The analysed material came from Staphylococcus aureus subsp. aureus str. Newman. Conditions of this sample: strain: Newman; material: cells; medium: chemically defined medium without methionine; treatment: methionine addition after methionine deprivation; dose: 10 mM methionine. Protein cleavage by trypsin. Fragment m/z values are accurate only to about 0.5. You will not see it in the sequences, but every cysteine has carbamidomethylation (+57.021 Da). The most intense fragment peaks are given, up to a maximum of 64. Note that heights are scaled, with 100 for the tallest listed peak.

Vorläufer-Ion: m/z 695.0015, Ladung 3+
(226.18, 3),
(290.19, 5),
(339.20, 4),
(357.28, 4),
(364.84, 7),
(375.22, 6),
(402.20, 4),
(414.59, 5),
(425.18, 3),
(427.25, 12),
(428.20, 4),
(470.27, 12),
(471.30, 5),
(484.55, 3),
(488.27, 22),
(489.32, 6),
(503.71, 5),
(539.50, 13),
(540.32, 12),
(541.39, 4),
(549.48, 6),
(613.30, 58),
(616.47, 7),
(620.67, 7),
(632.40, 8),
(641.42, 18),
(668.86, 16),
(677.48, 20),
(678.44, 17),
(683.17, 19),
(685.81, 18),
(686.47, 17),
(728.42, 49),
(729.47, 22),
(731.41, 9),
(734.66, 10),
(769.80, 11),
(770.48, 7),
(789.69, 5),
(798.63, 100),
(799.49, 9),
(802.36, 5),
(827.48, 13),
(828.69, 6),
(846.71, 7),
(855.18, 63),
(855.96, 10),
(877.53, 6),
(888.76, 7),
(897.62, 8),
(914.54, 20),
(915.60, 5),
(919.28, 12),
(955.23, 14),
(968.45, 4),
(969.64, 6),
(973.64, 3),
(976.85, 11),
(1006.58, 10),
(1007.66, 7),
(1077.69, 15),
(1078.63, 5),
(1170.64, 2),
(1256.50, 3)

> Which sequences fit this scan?
MDKLGANFEYSVSTLHDR (prob. 0.99)

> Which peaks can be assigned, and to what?
798.63 y14^2
855.18 y15^2
613.30 y16^3
728.42 y6
488.27 b4
729.47 y6 isotope
914.54 y8
677.48 y11^2
641.42 y5
1077.69 y9
955.23 b17^2
827.48 y7
539.50 y9^2
919.28 y16^2
540.32 y4
427.25 y3
470.27 b4-H2O
769.80 y13^2
976.85 y17^2
734.66 y12^2
1006.58 b9
1007.66 b9 isotope
616.47 b6
364.84 y6^2
375.22 b3
877.53 b8
489.32 b4 isotope
1078.63 y9 isotope
915.60 y8 isotope
290.19 y2
503.71 b9^2
541.39 y4 isotope
357.28 b3-H2O
428.20 y3 isotope
1256.50 b11